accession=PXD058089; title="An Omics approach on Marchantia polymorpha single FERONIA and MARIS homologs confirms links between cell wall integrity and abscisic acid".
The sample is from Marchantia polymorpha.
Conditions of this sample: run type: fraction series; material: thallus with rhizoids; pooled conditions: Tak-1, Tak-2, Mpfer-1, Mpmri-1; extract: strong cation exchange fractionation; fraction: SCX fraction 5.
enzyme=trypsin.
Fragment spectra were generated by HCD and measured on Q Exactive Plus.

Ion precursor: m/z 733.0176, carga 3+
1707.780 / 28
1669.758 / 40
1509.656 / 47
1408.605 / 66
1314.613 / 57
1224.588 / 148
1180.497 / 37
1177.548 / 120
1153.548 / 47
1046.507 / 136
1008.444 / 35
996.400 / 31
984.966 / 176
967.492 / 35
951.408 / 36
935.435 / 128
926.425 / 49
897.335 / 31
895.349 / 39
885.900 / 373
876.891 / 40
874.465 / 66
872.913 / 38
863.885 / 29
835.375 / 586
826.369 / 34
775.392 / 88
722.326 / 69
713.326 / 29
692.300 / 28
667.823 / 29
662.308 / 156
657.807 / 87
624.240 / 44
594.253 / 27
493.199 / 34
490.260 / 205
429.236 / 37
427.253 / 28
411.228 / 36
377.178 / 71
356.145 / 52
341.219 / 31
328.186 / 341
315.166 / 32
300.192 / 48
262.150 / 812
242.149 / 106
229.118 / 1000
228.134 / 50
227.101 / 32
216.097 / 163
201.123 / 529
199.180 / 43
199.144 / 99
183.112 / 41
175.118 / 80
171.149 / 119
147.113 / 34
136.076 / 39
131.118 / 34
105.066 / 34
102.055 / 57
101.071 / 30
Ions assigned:
mz,ion
175.12,y1 +R
262.15,y2 +S
377.18,y3 +N(deam)
490.26,y4 +L
662.31,y6 +GD
775.39,y7 +I
874.47,y8 +V
1046.51,y10 +GD
1177.55,y11 +M
1314.61,y12 +H
657.81,y12^2
722.33,y13^2 +E
1669.76,y15 +PE
835.38,y15^2
885.90,y16^2 +T
935.44,y17^2 +V
984.97,y18^2 +V
229.12,b2 +VE
328.19,b3 +V
427.25,b4 +V
1707.78,b16
713.33,y13-H2O^2
826.37,y15-H2O^2
876.89,y16-H2O^2
926.43,y17-H2O^2
201.12,a2
300.19,a3
171.15,int. VV-CO
199.14,int. VV
227.10,int. PE
356.15,int. PEE
429.24,int. EVVT
493.20,int. PEEH
624.24,int. PEEHM
102.06,imm E
Possible peptides:
1) VEVVTPEEHMGDVIGDLN(deam)SR 99%
Modifications: deamidation on N18 | Formula: C92H149N25O35S | Theoretical neutral mass: 2196.0369 Da | Precursor mass error: -2.7 ppm | Cleavages seen: 15 of 19 | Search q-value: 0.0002 | Taxon: Marchantia polymorpha | Measured neutral mass: 2196.031 Da